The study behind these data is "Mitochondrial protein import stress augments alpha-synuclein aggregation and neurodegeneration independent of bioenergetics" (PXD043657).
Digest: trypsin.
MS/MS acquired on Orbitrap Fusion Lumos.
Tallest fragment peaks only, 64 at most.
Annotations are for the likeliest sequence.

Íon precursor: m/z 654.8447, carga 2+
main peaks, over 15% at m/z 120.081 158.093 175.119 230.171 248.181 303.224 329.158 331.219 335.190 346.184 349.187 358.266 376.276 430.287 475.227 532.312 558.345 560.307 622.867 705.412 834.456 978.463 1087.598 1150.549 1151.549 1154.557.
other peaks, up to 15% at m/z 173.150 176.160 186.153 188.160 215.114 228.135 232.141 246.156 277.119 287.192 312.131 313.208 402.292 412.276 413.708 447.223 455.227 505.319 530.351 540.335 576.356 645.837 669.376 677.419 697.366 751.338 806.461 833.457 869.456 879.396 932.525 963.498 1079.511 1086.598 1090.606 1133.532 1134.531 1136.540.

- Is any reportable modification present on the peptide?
  Yes - a TMT 6/10/11-plex tag on the N-terminus.

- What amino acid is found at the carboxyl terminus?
  Residue: arginine (R).

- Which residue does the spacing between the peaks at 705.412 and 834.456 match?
  It works out to 129.044, which fits glutamate (E) (residue mass 129.043).

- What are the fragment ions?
  175.119: y1; 232.141: y2; 346.184: y3; 475.227: y4; 751.338: y6; 879.396: y7; 978.463: y8; 331.219: b1; 430.287: b2; 558.345: b3; 705.412: b4; 834.456: b5; 963.498: b6; 158.093: y1-17; 215.114: y2-17; 329.158: y3-17; 412.276: b2-18; 540.335: b3-18; 303.224: a1; 402.292: a2; 530.351: a3; 677.419: a4; 806.461: a5; 645.837: precursor-18^2+; 120.081: F immonium; 230.171: tag ion

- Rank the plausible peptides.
  (tmt)-TVQFEENGR, 99%

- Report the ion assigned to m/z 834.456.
  Ion b5 is the peak at m/z 834.456: the first 5 residues (TVQFE), charge 1+.

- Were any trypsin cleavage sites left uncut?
  No missed sites.